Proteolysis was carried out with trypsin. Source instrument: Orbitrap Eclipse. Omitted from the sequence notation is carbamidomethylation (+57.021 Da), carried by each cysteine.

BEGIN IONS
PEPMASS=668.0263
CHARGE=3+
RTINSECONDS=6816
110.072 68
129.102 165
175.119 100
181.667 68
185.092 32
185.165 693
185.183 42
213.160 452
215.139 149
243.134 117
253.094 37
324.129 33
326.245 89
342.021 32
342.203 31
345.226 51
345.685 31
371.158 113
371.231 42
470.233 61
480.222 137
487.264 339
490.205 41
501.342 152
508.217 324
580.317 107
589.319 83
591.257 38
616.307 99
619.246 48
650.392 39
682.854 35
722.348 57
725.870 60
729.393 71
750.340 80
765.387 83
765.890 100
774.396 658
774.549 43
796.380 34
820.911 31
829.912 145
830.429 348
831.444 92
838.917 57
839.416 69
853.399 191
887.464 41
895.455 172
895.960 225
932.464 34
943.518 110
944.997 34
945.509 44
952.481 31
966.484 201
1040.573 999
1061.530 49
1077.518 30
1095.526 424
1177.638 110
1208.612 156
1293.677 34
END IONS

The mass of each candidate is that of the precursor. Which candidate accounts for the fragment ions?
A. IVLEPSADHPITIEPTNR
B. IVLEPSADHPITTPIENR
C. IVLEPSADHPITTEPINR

A, that is, IVLEPSADHPITIEPTNR. A count of matched b and y ions gives 16 for A, 14 for B and 14 for C.

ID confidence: 0.99
Peak annotations: y_9 (1040.573) | a_2 (185.165) | y_14^2+ (774.396) | b_2 (213.160) | y_7 (830.429) | y_4 (487.264) | int(PSADH) (508.217) | y_16^2+ 13C (895.960) | y_16^2+ (895.455) | int(IT) (215.139) | y_15-H2O^2+ (829.912) | int(LE) (243.134) | int(PSAD) (371.158) | y_8 (943.518) | y_10 (1177.638) | y_10-H2O^2+ (580.317) | y_14-NH3^2+ (765.890) | y_1 (175.119) | y_5 (616.307) | b_3 (326.245) | y_10^2+ (589.319) | y_14-H2O^2+ (765.387) | y_6 (729.393) | y_15^2+ 13C (839.416) | immonium H (110.072) | y_4-NH3 (470.233) | y_13^2+ (725.870) | y_15^2+ (838.917) | int(DH) (253.094) | y_17^2+ (944.997) | int(ADH) (324.129) | int(PS) (185.092) | int(VLE) (342.203)
Probable co-eluting peptide: KIEIGCYQGLR, 2+, precursor 668.86. Ions: y_3 (345.226) | b_3 (371.231) | y_6 (796.380) | y_7 (853.399) | y_8 (966.484) | y_9 (1095.526) | y_10 (1208.612)